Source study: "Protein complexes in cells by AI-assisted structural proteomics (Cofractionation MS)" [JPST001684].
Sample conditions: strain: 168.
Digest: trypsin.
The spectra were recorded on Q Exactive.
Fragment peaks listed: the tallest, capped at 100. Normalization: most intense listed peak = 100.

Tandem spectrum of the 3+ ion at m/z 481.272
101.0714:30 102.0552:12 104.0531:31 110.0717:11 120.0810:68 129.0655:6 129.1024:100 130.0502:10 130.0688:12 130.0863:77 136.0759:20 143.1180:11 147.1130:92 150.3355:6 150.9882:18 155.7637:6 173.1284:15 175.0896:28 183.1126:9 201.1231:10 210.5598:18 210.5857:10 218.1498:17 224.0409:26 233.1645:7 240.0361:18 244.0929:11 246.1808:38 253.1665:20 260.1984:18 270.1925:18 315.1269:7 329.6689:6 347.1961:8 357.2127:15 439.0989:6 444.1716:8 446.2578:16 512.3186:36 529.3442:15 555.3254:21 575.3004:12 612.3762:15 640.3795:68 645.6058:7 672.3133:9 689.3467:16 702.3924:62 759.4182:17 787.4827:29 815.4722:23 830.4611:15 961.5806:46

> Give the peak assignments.
147.1130 -> y1 +K | 246.1808 -> y2 +V | 446.2578 -> y4 +AE | 575.3004 -> y5 +E | 689.3467 -> y6 +N | 270.1925 -> b2 +LR | 512.3186 -> b4 +LE | 640.3795 -> b5 +Q | 129.1024 -> y1-H2O | 130.0863 -> y1-NH3 | 357.2127 -> y3-H2O | 672.3133 -> y6-NH3 | 253.1665 -> b2-NH3 | 315.1269 -> int. NEA | 444.1716 -> int. NEAE | 101.0714 -> imm(Q) | 102.0552 -> imm(E)

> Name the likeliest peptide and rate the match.
LRLEQLNEAEVK (confidence 0.99)

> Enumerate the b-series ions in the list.
b2, b4 and b5.